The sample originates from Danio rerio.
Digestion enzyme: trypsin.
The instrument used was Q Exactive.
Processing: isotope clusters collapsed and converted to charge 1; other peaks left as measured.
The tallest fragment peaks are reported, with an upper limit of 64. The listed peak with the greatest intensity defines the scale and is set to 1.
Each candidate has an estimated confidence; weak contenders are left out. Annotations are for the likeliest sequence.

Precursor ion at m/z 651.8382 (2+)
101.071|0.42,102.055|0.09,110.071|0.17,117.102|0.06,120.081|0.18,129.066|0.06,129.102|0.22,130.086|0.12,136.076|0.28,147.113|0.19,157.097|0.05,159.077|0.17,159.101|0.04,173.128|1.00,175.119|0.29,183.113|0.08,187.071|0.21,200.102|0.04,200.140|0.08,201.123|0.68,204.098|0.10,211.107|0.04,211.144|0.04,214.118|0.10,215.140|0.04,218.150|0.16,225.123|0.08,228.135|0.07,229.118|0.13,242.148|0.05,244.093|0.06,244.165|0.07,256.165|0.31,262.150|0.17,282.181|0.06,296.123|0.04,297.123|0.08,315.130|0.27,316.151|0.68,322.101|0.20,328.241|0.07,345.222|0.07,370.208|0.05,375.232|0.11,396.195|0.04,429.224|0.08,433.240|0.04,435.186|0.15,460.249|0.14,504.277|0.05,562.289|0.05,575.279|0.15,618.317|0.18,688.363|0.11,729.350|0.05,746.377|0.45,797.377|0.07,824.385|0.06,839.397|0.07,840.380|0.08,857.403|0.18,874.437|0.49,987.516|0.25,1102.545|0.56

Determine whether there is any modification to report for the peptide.
None.

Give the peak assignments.
175.12 y1
262.15 y2
375.23 y3
504.28 y4
618.32 y5
746.38 y6
874.44 y7
987.52 y8
1102.55 y9
201.12 b2
316.15 b3
729.35 y6-NH3
857.40 y7-NH3
183.11 b2-H2O
173.13 a2
229.12 LD internal
242.15 LQ internal
244.09 NE internal
370.21 LQQ internal
101.07 imm. Q
102.06 imm. E

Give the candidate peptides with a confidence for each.
SLDLQQNEISR
ID confidence: confident

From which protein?
Leucine-rich repeat-containing 17 (lrrc17, F1R0N0), residues 97 to 107.

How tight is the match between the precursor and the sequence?
We calculate m/z 651.8360, so the error is +3.3 ppm.

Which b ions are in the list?
b2 and b3.